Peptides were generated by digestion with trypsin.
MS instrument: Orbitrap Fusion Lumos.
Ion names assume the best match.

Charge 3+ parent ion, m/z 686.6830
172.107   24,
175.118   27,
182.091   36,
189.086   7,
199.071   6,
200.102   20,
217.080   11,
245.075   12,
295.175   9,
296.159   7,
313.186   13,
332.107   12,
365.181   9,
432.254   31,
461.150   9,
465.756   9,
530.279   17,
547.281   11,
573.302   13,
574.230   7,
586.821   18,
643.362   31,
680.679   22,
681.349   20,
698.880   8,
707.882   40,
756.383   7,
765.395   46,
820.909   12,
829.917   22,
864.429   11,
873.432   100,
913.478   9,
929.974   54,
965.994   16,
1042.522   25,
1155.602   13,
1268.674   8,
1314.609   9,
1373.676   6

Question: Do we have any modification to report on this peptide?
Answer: None.

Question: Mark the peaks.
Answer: a2 (172.107); y1 (175.118); b2-H2O (182.091); internal-SE-CO (189.086); internal-SE-H2O (199.071); b2 (200.102); internal-SE (217.080); internal-ED (245.075); b3-H2O (295.175); b3-NH3 (296.159); b3 (313.186); internal-SED (332.107); y4 (432.254); internal-SEDE (461.150); y8 2+ (465.756); y9 2+ (530.279); y5 (547.281); y10 2+ (586.821); y11 2+ (643.362); precursor-H2O 3+ (680.679); y12-H2O 2+ (698.880); y12 2+ (707.882); b13 2+ (756.383); y13 2+ (765.395); y14-H2O 2+ (820.909); y14 2+ (829.917); y15-H2O 2+ (864.429); y15 2+ (873.432); y8-NH3 (913.478); y16 2+ (929.974); y9-NH3 (1042.522); y10-NH3 (1155.602)

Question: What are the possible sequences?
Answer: QAISEDELIENIRDAVSR, firm

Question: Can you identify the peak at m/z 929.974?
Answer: m/z 929.974 represents y16 2+, namely the last 16 residues (ISEDELIENIRDAVSR), charge 2+.

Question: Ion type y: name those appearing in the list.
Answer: y1, y4, y5, y8, y9, y10, y11, y12, y13, y14, y15 and y16.